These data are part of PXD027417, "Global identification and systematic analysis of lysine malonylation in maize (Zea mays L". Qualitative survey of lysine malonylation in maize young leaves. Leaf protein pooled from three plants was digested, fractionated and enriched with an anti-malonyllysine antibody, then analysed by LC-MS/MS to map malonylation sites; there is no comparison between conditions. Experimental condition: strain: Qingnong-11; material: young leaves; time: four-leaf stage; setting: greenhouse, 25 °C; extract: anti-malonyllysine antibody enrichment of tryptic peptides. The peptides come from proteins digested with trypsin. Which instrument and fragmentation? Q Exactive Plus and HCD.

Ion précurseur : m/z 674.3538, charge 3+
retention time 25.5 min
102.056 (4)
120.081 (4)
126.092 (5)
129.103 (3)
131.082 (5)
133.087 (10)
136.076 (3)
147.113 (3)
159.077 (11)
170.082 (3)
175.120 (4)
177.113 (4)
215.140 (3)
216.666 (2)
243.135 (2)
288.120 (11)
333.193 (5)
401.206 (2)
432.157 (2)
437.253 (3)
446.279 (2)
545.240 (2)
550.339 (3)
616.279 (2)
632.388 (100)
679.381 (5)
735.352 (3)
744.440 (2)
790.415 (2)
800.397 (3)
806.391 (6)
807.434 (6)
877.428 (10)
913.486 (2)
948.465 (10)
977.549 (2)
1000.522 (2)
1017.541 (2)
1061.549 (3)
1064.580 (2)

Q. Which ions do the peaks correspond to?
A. 175.120 -> y1 +R, 437.253 -> y3 +YV, 550.339 -> y4 +L, 679.381 -> y5 +E, 807.434 -> y6 +Q, 800.397 -> b7, 913.486 -> b8 +L, 1000.522 -> b9 +S, 790.415 -> y6-NH3, 102.056 -> Imm-E, 120.081 -> Imm-F, 136.076 -> Imm-Y

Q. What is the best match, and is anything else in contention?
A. KPSPNFELSK[Malonyl]QELYVR
Assignment confidence: high, 99%
Could also be: nothing close

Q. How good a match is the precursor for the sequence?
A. The m/z should be 674.3495 in theory, so the error is +6.4 ppm.